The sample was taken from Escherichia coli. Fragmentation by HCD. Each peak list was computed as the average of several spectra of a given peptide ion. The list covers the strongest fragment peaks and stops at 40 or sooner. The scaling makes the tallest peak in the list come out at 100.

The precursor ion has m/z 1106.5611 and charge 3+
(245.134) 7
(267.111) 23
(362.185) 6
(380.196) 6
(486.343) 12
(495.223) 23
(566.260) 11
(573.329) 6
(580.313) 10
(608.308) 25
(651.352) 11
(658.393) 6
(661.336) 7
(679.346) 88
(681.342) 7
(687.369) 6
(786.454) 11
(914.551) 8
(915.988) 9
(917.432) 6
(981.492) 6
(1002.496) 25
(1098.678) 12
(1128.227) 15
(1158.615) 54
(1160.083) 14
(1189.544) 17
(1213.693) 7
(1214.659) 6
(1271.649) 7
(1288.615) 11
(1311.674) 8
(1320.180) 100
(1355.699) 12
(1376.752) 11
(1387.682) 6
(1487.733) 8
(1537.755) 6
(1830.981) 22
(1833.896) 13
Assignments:
267.111: b2
362.185: b3-18
380.196: b3
486.343: y4
495.223: b4
580.313: a5
608.308: b5
651.352: a6
658.393: y6
661.336: b6-18
679.346: b6
786.454: y7
914.551: y8
915.988: y16^2
1002.496: b9
1098.678: y10
1158.615: y20^2
1213.693: y11
1271.649: y22^2
1311.674: y23-17^2
1320.180: y23^2
1355.699: y24^2
1376.752: y12
1487.733: b13
1830.981: y16
Sequences that fit:
#1 HELDIAPPEPPYQPDEIYDALKQGDVLVR, 99%
Elemental formula: C150H229N37O48
Theoretical neutral mass: 3316.6616 Da
Intensity explained: 79%
Bonds covered: 15 of 28